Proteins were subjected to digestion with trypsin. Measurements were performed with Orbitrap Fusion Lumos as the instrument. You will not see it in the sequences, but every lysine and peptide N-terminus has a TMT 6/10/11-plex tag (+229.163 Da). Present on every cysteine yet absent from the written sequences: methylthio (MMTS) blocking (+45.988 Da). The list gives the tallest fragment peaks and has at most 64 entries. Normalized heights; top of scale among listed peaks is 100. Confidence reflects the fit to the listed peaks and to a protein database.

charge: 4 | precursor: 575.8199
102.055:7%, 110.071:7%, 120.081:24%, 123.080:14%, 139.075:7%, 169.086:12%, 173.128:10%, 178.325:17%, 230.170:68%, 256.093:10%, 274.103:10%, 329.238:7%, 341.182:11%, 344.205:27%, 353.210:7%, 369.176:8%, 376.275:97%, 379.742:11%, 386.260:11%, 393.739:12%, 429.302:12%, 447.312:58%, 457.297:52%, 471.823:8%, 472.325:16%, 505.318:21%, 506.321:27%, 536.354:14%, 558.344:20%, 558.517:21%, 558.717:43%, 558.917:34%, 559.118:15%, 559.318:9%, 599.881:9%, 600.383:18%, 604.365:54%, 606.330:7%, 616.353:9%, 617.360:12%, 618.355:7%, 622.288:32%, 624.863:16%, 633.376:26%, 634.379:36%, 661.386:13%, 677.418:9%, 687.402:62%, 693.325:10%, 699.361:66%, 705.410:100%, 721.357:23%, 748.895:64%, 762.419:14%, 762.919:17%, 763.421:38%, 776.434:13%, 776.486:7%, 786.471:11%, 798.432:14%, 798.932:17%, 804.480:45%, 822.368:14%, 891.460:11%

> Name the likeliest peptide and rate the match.
VGAFTVVCKDAEEAK - 99%

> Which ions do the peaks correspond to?
immonium E = 102.055; immonium F = 120.081; whole tag = 230.170; b1 = 329.238; y1 = 376.275; b2 = 386.260; a3 = 429.302; y2 = 447.312; b3 = 457.297; y3-H2O = 558.344; b4 = 604.365; int(VCK) = 606.330; y7-NH3(2+) = 616.353; int(CKD) = 622.288; y7(2+) = 624.863; a5 = 677.418; b5-H2O = 687.402; int(CKDA) = 693.325; y8(2+) = 699.361; b5 = 705.410; int(VCKD) = 721.357; y9(2+) = 748.895; b10(2+) = 762.919; y5 = 776.434; a6 = 776.486; b6-H2O = 786.471; b11(2+) = 798.432; b11(2+) iso1 = 798.932; b6 = 804.480; y6 = 891.460

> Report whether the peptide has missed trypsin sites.
Count: 1. Location: after K9.

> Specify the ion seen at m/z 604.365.
mz=604.365; ion=b4; description=the first 4 residues (VGAF), charge 1+